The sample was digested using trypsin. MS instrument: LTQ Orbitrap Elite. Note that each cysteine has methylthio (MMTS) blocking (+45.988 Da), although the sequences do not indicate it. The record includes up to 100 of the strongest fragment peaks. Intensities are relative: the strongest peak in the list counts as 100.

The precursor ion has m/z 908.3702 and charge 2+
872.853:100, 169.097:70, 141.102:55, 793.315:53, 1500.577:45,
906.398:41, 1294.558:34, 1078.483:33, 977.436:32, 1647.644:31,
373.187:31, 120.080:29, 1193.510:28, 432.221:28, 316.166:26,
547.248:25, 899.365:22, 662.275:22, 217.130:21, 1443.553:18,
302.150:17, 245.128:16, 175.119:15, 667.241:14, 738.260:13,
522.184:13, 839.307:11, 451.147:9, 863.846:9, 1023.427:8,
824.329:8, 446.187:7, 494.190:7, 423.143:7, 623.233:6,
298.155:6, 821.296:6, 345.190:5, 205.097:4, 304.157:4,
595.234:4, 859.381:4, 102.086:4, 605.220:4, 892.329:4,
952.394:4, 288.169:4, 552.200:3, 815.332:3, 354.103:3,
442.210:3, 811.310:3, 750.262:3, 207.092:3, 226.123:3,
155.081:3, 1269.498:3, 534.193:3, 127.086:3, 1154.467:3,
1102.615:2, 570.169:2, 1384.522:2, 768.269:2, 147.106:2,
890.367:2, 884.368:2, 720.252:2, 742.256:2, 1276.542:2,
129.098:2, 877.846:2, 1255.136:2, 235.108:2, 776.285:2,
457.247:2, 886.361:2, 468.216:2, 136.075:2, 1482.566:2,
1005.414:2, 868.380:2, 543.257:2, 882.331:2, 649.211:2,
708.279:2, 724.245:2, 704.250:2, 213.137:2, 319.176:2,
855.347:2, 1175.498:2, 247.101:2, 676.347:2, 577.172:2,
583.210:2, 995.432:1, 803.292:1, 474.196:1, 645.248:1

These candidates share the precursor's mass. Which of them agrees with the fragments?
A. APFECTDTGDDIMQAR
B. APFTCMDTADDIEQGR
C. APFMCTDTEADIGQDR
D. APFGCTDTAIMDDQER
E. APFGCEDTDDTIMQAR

Answer: D
b and y ions with a match: 7 for A, 7 for B, 7 for C, 26 for D and 11 for E.

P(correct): 99%
Fragment matches: 120.08 F immonium; 141.10 a_2; 169.10 b_2; 175.12 y_1; 205.10 int. FG; 245.13 int. PF; 288.17 a_3; 298.16 b_3-18; 302.15 int. PFG; 316.17 b_3; 345.19 a_4; 373.19 b_4; 432.22 y_3; 451.15 int. PFGC; 494.19 a_5; 522.18 b_5; 547.25 y_4; 595.23 a_6; 605.22 b_6-18; 623.23 b_6; 645.25 y_5-17; 662.28 y_5; 720.25 b_7-18; 738.26 b_7; 776.29 y_6-17; 793.32 y_6; 811.31 a_8; 821.30 b_8-18; 824.33 y_14^2; 839.31 b_8; 863.85 y_15-18^2; 872.85 y_15^2; 892.33 b_9-18; 899.37 precursor-18^2; 906.40 y_7; 977.44 y_8; 995.43 a_10; 1005.41 b_10-18; 1023.43 b_10; 1078.48 y_9; 1154.47 b_11; 1175.50 y_10-18; 1193.51 y_10; 1269.50 b_12; 1276.54 y_11-18; 1294.56 y_11; 1384.52 b_13; 1443.55 y_12; 1482.57 y_13-18; 1500.58 y_13; 1647.64 y_14